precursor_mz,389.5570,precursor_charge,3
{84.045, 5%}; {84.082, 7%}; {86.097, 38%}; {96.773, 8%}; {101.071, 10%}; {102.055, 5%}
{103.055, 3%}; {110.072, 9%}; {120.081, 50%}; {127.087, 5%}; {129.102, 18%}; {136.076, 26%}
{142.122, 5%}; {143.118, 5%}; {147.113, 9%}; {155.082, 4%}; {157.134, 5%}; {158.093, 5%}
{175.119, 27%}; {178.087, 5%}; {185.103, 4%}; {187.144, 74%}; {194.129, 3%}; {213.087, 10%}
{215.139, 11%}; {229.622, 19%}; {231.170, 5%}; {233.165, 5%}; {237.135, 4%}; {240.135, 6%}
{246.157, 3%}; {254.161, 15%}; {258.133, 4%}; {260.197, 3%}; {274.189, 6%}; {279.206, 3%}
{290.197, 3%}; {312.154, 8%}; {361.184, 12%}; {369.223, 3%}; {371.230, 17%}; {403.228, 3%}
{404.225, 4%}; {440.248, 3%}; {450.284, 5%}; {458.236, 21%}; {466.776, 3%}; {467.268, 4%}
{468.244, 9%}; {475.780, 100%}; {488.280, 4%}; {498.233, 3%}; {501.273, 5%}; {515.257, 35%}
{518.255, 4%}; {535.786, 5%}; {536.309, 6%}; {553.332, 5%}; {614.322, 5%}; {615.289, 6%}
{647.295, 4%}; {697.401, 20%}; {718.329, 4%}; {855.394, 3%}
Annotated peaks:
84.045,immonium E-H2O
84.082,immonium K-NH3
86.097,immonium L/I
102.055,immonium E
158.093,y(1)-NH3
175.119,y(1)
229.622,y(4) 2+
258.133,y(5) 2+
312.154,internal PDV
361.184,y(3)
440.248,internal KPDV
458.236,y(4)
468.244,internal PDVVG
498.233,y(5)-NH3
515.257,y(5)
536.309,b(5)-NH3
553.332,b(5)
614.322,y(6)
Suggested sequence: LKPDVVGPGER
Reliability: very strong
PTMs: none
Precursor mass error: +3.1 ppm
Intensity explained: 30%
Backbone bonds with an ion: 5 of 10
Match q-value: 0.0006
Neutral mass: 1165.649 Da

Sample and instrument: The peptides come from proteins digested with trypsin. Instrument: Q Exactive; fragmentation: HCD.